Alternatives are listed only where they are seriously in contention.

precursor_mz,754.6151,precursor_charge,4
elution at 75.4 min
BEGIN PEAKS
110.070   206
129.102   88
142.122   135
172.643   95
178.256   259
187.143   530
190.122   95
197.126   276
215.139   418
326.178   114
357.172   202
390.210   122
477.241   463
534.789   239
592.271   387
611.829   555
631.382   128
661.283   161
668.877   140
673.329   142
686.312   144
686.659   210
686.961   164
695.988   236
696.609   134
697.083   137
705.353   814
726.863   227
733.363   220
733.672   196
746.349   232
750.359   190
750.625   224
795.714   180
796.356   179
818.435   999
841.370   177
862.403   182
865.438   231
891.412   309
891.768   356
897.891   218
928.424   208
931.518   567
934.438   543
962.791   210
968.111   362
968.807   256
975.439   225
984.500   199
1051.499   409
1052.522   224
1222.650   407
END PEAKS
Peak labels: y4 at 390.210, y5 at 477.241, y6 at 592.271, y7 at 705.353, y8 at 818.435, y9 at 931.518, y10^2+ at 534.789, y12 at 1222.650, y12^2+ at 611.829, y22^3+ at 795.714, y24^3+ at 862.403, y25^3+ at 891.412, y26^3+ at 934.438, y27^3+ at 968.111, b2 at 215.139, b2-H2O at 197.126, a2 at 187.143, prec-NH3^4+ at 750.359, imm H at 110.070
Best hit: LTESTVNHTNHSDDELPGHLLLDSGASR
ID confidence: 0.90
Modifications: none; Monoisotopic mass: 3014.4330 Da; Share of listed intensity explained: 54%; Residues the ladder does not order: T5-V6, N7-L16, P17-G18, G25-R28

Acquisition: Experimental condition: organism: Saccharomyces cerevisiae. Peptides were produced with trypsin as the protease. Fragmentation technique: HCD.